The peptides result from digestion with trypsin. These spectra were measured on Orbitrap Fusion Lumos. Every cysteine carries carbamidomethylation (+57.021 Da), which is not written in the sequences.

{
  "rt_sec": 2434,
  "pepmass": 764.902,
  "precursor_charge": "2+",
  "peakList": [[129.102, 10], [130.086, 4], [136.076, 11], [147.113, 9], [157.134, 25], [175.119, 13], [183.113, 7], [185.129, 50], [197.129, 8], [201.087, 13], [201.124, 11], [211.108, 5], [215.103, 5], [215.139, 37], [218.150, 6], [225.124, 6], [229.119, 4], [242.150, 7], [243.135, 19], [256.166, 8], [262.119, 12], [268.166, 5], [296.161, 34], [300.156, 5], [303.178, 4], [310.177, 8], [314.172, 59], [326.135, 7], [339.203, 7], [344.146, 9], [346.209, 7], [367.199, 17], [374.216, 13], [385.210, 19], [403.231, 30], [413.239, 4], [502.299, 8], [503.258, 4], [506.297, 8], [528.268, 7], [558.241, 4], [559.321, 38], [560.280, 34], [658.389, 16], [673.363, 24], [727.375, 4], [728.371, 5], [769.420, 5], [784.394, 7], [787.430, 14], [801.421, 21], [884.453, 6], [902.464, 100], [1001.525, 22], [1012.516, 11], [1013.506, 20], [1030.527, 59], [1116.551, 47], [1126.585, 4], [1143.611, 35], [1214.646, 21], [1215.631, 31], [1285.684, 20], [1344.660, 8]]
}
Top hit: LAEVN[Deamidated]VDEVGVGGAAK (prob. 0.90)
Matched intensity: 58% | Bonds covered: 13 of 15 | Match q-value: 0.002 | Observed mass: 1527.789 Da | Residues the ladder does not order: L1-A2, G13-A14
Peaks accounted for: 147.113 -> y(1) +K | 218.150 -> y(2) +A | 346.209 -> y(4) +GA | 403.231 -> y(5) +G | 502.299 -> y(6) +V | 559.321 -> y(7) +G | 658.389 -> y(8) +V | 787.430 -> y(9) +E | 902.464 -> y(10) +D | 1001.525 -> y(11) +V | 1116.551 -> y(12) +N[Deamidated] | 1215.631 -> y(13) +V | 1344.660 -> y(14) +E | 185.129 -> b(2) +LA | 314.172 -> b(3) +E | 413.239 -> b(4) +V | 528.268 -> b(5) +N[Deamidated] | 129.102 -> y(1)-18 | 130.086 -> y(1)-17 | 201.124 -> y(2)-17 | 769.420 -> y(9)-18 | 385.210 -> y(9)-18^2 | 884.453 -> y(10)-18 | 296.161 -> b(3)-18 | 157.134 -> a(2) | 201.087 -> int. AE | 211.108 -> int. EV-18 | 215.103 -> int. VN[Deamidated] | 229.119 -> int. EV | 256.166 -> int. VGV | 300.156 -> int. AEV | 326.135 -> int. EVN[Deamidated]-18 | 344.146 -> int. EVN[Deamidated]